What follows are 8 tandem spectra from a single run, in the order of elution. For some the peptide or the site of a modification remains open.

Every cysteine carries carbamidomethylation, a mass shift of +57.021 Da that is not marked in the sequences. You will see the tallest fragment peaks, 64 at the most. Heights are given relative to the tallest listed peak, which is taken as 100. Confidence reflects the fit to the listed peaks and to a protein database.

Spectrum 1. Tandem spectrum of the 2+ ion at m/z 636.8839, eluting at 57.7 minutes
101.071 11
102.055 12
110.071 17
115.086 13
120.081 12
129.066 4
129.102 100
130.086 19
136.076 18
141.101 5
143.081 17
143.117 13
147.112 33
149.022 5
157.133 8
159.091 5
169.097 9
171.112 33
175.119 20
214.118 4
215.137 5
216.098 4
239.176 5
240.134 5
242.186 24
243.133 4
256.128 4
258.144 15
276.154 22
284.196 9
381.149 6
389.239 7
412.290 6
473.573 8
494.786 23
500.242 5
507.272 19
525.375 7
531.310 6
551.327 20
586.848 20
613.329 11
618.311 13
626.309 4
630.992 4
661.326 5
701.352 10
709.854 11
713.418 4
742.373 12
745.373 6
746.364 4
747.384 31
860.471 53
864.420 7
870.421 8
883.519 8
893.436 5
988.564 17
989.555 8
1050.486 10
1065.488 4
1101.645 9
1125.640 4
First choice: VALKLESAALEK with an M+1 precursor, probability 99%
Mods: none; Formula: C57H102N14O18; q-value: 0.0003; Residues the ladder does not order: E6-S7
Ions assigned:
101.071 11 n/a
102.055 12 Imm-E
110.071 17 n/a
115.086 13 AA-CO internal
120.081 12 n/a
129.066 4 n/a
129.102 100 y1-H2O
130.086 19 y1-NH3
136.076 18 n/a
141.101 5 n/a
143.081 17 AA internal
143.117 13 a2
147.112 33 y1
149.022 5 n/a
157.133 8 n/a
159.091 5 n/a
169.097 9 n/a
171.112 33 b2
175.119 20 n/a
214.118 4 n/a
215.137 5 LE-CO internal
216.098 4 n/a
239.176 5 n/a
240.134 5 n/a
242.186 24 LK internal
243.133 4 LE internal
256.128 4 n/a
258.144 15 y2-H2O
276.154 22 y2
284.196 9 b3
381.149 6 n/a
389.239 7 y3
412.290 6 b4
473.573 8 n/a
494.786 23 y9^2+
500.242 5 n/a
507.272 19 n/a
525.375 7 b5
531.310 6 y5
551.327 20 y10^2+
586.848 20 y11^2+
613.329 11 n/a
618.311 13 n/a
626.309 4 n/a
630.992 4 n/a
661.326 5 n/a
701.352 10 n/a
709.854 11 n/a
713.418 4 n/a
742.373 12 n/a
745.373 6 n/a
746.364 4 n/a
747.384 31 y7
860.471 53 y8
864.420 7 n/a
870.421 8 n/a
883.519 8 b9
893.436 5 n/a
988.564 17 y9
989.555 8 n/a
1050.486 10 n/a
1065.488 4 n/a
1101.645 9 y10
1125.640 4 b11

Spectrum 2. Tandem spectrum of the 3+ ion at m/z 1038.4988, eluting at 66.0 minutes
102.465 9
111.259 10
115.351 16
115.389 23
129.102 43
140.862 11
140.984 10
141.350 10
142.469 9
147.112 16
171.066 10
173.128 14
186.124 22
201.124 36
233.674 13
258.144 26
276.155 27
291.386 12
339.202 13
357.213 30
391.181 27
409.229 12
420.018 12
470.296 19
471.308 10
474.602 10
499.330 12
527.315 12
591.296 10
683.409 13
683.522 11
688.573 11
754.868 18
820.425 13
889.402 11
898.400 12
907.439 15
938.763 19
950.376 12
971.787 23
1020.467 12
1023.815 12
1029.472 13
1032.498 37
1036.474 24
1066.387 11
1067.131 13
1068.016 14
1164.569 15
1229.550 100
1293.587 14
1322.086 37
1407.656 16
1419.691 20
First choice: SLVGLGKPSSDFETADESQKESTQSIDEK with an M+1 precursor, probability 99%
Mods: none; Formula: C130H210N34O54; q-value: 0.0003; Residues the ladder does not order: S1-L2, V3-G4, P8-E13, T14-Q19, S22-Q24, S25-I26
Ions assigned:
102.465 9 n/a
111.259 10 n/a
115.351 16 n/a
115.389 23 n/a
129.102 43 y1-H2O
140.862 11 n/a
140.984 10 n/a
141.350 10 n/a
142.469 9 n/a
147.112 16 y1
171.066 10 n/a
173.128 14 a2
186.124 22 GK internal
201.124 36 b2
233.674 13 n/a
258.144 26 y2-H2O
276.155 27 y2
291.386 12 n/a
339.202 13 b4-H2O
357.213 30 b4
391.181 27 y3
409.229 12 n/a
420.018 12 n/a
470.296 19 b5
471.308 10 n/a
474.602 10 n/a
499.330 12 n/a
527.315 12 b6
591.296 10 y5
683.409 13 n/a
683.522 11 n/a
688.573 11 n/a
754.868 18 n/a
820.425 13 n/a
889.402 11 y16-H2O^2+
898.400 12 y16^2+
907.439 15 y8
938.763 19 n/a
950.376 12 n/a
971.787 23 n/a
1020.467 12 n/a
1023.815 12 n/a
1029.472 13 n/a
1032.498 37 prec-NH3^3+
1036.474 24 y9
1066.387 11 n/a
1067.131 13 n/a
1068.016 14 n/a
1164.569 15 y10
1229.550 100 y22^2+
1293.587 14 y23^2+
1322.086 37 y24^2+
1407.656 16 n/a
1419.691 20 n/a

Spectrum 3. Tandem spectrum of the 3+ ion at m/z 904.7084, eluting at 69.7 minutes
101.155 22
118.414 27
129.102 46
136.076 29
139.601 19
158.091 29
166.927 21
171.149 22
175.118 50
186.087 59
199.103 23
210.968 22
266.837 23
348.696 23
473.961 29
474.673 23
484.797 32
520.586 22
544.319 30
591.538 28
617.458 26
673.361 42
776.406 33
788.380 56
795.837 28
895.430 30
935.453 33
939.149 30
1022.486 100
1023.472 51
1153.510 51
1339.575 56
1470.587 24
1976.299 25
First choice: NASCPHCGGPTTMGEMSFDEQQLR with an M+2 precursor, probability 90%
Mods: only the fixed ones; Formula: C108H168N34O40S4; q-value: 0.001; Residues the ladder does not order: N1-A2, S3-M13, G14-M16, Q21-L23
Ions assigned:
101.155 22 n/a
118.414 27 n/a
129.102 46 n/a
136.076 29 n/a
139.601 19 n/a
158.091 29 a2
166.927 21 n/a
171.149 22 n/a
175.118 50 y1
186.087 59 b2
199.103 23 n/a
210.968 22 n/a
266.837 23 n/a
348.696 23 n/a
473.961 29 n/a
474.673 23 n/a
484.797 32 n/a
520.586 22 n/a
544.319 30 y4
591.538 28 n/a
617.458 26 n/a
673.361 42 y5
776.406 33 n/a
788.380 56 y6
795.837 28 n/a
895.430 30 n/a
935.453 33 y7
939.149 30 n/a
1022.486 100 y8
1023.472 51 n/a
1153.510 51 n/a
1339.575 56 y11
1470.587 24 n/a
1976.299 25 n/a

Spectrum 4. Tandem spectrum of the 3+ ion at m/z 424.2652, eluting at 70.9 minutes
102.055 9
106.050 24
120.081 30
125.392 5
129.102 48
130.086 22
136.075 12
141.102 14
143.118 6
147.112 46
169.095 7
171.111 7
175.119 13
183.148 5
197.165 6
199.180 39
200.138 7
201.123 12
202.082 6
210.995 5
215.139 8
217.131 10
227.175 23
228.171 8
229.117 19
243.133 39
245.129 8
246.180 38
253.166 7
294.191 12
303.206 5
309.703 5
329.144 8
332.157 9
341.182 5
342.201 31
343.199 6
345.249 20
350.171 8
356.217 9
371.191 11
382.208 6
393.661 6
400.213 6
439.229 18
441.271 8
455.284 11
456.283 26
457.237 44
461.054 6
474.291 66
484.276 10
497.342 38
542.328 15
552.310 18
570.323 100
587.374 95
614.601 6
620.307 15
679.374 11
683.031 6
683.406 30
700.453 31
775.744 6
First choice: KAAEGLLIEVVK with an M+1 precursor, probability 99%
Mods: none; Formula: C58H104N14O17; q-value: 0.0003; Residues the ladder does not order: K1-A2, A3-E4
Ions assigned:
102.055 9 Imm-E
106.050 24 n/a
120.081 30 n/a
125.392 5 n/a
129.102 48 y1-H2O
130.086 22 y1-NH3
136.075 12 n/a
141.102 14 n/a
143.118 6 GL-CO internal
147.112 46 y1
169.095 7 n/a
171.111 7 GL internal
175.119 13 n/a
183.148 5 n/a
197.165 6 n/a
199.180 39 LL-CO internal
200.138 7 b2
201.123 12 EV-CO internal
202.082 6 n/a
210.995 5 n/a
215.139 8 IE-CO internal
217.131 10 n/a
227.175 23 LL internal
228.171 8 y2-H2O
229.117 19 EV internal
243.133 39 IE internal
245.129 8 n/a
246.180 38 y2
253.166 7 b3-H2O
294.191 12 y5^2+
303.206 5 n/a
309.703 5 n/a
329.144 8 AAEG internal
332.157 9 n/a
341.182 5 n/a
342.201 31 IEV internal
343.199 6 n/a
345.249 20 y3
350.171 8 n/a
356.217 9 LIE internal
371.191 11 AEGL internal
382.208 6 b4-H2O
393.661 6 n/a
400.213 6 b4
439.229 18 b5-H2O
441.271 8 IEVV internal
455.284 11 LIEV internal
456.283 26 y4-H2O
457.237 44 b5
461.054 6 n/a
474.291 66 y4
484.276 10 n/a
497.342 38 n/a
542.328 15 a6
552.310 18 b6-H2O
570.323 100 b6
587.374 95 y5
614.601 6 n/a
620.307 15 n/a
679.374 11 n/a
683.031 6 n/a
683.406 30 b7
700.453 31 y6
775.744 6 n/a

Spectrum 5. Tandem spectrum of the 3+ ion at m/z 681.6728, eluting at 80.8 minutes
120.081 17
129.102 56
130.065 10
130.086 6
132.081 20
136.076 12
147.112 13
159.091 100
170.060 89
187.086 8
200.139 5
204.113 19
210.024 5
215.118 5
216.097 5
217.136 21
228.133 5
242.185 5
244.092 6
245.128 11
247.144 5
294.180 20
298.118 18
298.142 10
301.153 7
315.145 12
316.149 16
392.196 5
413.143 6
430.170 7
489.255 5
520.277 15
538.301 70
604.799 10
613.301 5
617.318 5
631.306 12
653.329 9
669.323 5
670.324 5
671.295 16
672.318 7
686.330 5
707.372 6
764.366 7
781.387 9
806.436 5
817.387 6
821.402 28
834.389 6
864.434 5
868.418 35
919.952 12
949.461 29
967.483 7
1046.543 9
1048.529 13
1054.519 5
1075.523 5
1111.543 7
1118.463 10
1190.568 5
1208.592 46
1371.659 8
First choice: WQDIKYPGSVSQDPFFK with an M+1 precursor, probability 99%
Mods: none; Formula: C97H136N22O27; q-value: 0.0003; Residues the ladder does not order: W1-Q2, I4-K5, P14-F15
Ions assigned:
120.081 17 Imm-F
129.102 56 y1-H2O
130.065 10 n/a
130.086 6 y1-NH3
132.081 20 n/a
136.076 12 Imm-Y
147.112 13 y1
159.091 100 Imm-W
170.060 89 n/a
187.086 8 n/a
200.139 5 n/a
204.113 19 n/a
210.024 5 n/a
215.118 5 n/a
216.097 5 SQ internal
217.136 21 n/a
228.133 5 n/a
242.185 5 IK internal
244.092 6 QD internal
245.128 11 PF internal
247.144 5 n/a
294.180 20 y2
298.118 18 b2-NH3
298.142 10 n/a
301.153 7 n/a
315.145 12 b2
316.149 16 n/a
392.196 5 PFF internal
413.143 6 b3-NH3
430.170 7 b3
489.255 5 n/a
520.277 15 DIKY internal
538.301 70 y4
604.799 10 y11^2+
613.301 5 n/a
617.318 5 n/a
631.306 12 b11^2+
653.329 9 y5
669.323 5 n/a
670.324 5 n/a
671.295 16 n/a
672.318 7 n/a
686.330 5 y12^2+
707.372 6 n/a
764.366 7 y6-NH3
781.387 9 y6
806.436 5 n/a
817.387 6 b6-NH3
821.402 28 n/a
834.389 6 n/a
864.434 5 y15^2+
868.418 35 y7
919.952 12 y16-NH3^2+
949.461 29 n/a
967.483 7 y8
1046.543 9 n/a
1048.529 13 n/a
1054.519 5 y9
1075.523 5 b9
1111.543 7 y10
1118.463 10 n/a
1190.568 5 n/a
1208.592 46 y11
1371.659 8 y12

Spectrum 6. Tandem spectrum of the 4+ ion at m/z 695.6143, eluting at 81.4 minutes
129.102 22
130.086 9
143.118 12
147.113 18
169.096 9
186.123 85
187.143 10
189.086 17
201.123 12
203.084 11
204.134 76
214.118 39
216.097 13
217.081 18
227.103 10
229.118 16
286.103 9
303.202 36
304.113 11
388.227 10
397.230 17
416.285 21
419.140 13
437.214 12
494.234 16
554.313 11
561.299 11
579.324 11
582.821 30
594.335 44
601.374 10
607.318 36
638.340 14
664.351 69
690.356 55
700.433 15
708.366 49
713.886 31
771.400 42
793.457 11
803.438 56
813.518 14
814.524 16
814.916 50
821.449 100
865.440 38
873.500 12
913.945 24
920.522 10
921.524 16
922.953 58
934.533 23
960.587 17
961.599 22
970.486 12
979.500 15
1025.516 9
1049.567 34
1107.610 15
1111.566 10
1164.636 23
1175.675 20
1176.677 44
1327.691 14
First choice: AVEHGITLLDTSDVYGPHTNEILVGK with an M+1 precursor, probability 99%
Mods: none; Formula: C123H196N32O41; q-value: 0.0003; Residues the ladder does not order: A1-H4, P17-H18, T19-I22
Ions assigned:
129.102 22 y1-H2O
130.086 9 y1-NH3
143.118 12 a2
147.113 18 y1
169.096 9 n/a
186.123 85 y2-H2O
187.143 10 n/a
189.086 17 TS internal
201.123 12 VE-CO internal
203.084 11 n/a
204.134 76 y2
214.118 39 n/a
216.097 13 TN internal
217.081 18 DT internal
227.103 10 n/a
229.118 16 VE internal
286.103 9 DTS-H2O internal
303.202 36 y3
304.113 11 DTS internal
388.227 10 n/a
397.230 17 n/a
416.285 21 y4
419.140 13 DTSD internal
437.214 12 b4
494.234 16 b5
554.313 11 y10^2+
561.299 11 n/a
579.324 11 a6
582.821 30 y11^2+
594.335 44 n/a
601.374 10 n/a
607.318 36 b6
638.340 14 n/a
664.351 69 y12^2+
690.356 55 b7-H2O
700.433 15 n/a
708.366 49 b7
713.886 31 y13^2+
771.400 42 y14^2+
793.457 11 a8
803.438 56 b8-H2O
813.518 14 n/a
814.524 16 n/a
814.916 50 y15^2+
821.449 100 b8
865.440 38 y16^2+
873.500 12 y8
913.945 24 y17-H2O^2+
920.522 10 n/a
921.524 16 n/a
922.953 58 y17^2+
934.533 23 b9
960.587 17 n/a
961.599 22 n/a
970.486 12 y18-H2O^2+
979.500 15 y18^2+
1025.516 9 n/a
1049.567 34 b10
1107.610 15 y10
1111.566 10 n/a
1164.636 23 y11
1175.675 20 n/a
1176.677 44 n/a
1327.691 14 y12

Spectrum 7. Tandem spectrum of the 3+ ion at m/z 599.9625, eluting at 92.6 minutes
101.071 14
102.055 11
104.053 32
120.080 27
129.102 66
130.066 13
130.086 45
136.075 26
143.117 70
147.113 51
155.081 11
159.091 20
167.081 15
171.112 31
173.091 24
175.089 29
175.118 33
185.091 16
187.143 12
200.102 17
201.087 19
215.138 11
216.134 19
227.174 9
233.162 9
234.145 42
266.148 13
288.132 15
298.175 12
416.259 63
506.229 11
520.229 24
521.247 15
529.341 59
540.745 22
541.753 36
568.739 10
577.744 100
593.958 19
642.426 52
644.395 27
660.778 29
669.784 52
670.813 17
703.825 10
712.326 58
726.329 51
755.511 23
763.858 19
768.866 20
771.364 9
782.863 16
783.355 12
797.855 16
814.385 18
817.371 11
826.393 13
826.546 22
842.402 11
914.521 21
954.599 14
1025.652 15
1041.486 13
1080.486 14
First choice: GLTWFIPGEDPSLISK and a calcium ion in place of two protons (+37.947 Da), position not fixed by the fragments, probability 40% / anything else, probability 60%
Ions assigned:
101.071 14 n/a
102.055 11 n/a
104.053 32 n/a
120.080 27 Imm-F
129.102 66 y1-H2O
130.066 13 n/a
130.086 45 y1-NH3
136.075 26 n/a
143.117 70 a2
147.113 51 y1
155.081 11 n/a
159.091 20 Imm-W
167.081 15 n/a
171.112 31 b2
173.091 24 n/a
175.089 29 n/a
175.118 33 n/a
185.091 16 n/a
187.143 12 n/a
200.102 17 n/a
201.087 19 n/a
215.138 11 n/a
216.134 19 y2-H2O
227.174 9 n/a
233.162 9 n/a
234.145 42 y2
266.148 13 n/a
288.132 15 n/a
298.175 12 PSL internal
416.259 63 n/a
506.229 11 n/a
520.229 24 n/a
521.247 15 n/a
529.341 59 n/a
540.745 22 y10^2+
541.753 36 n/a
568.739 10 n/a
577.744 100 n/a
593.958 19 prec-H2O^3+
642.426 52 n/a
644.395 27 y6
660.778 29 n/a
669.784 52 n/a
670.813 17 y12^2+
703.825 10 n/a
712.326 58 n/a
726.329 51 n/a
755.511 23 n/a
763.858 19 y13^2+
768.866 20 n/a
771.364 9 n/a
782.863 16 n/a
783.355 12 n/a
797.855 16 n/a
814.385 18 y14^2+
817.371 11 n/a
826.393 13 n/a
826.546 22 n/a
842.402 11 n/a
914.521 21 n/a
954.599 14 n/a
1025.652 15 n/a
1041.486 13 n/a
1080.486 14 y10

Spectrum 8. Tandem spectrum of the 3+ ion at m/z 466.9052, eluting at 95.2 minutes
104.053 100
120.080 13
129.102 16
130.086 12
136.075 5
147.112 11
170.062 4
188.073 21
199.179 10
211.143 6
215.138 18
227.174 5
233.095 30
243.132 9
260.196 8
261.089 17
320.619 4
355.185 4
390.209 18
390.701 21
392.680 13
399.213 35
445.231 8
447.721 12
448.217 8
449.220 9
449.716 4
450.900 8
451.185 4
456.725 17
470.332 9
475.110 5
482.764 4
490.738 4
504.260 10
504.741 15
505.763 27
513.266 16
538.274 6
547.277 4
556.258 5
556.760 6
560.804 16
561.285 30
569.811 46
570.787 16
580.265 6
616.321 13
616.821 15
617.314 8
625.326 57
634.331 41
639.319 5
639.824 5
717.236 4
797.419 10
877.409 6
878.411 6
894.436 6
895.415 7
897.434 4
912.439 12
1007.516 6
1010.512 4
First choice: none found

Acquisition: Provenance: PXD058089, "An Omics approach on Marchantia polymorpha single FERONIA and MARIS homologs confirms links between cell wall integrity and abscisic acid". In terms of species, the sample is from Marchantia polymorpha. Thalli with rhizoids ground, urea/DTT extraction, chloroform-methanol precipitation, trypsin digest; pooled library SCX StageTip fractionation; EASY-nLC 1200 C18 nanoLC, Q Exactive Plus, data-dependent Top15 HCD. Recorded for this sample: run type: fraction series; material: thallus with rhizoids; pooled conditions: Tak-1, Tak-2, Mpfer-1, Mpmri-1; extract: strong cation exchange fractionation; fraction: SCX fraction 8. The digesting enzyme was trypsin. Instrument: Q Exactive Plus (fragmentation by HCD).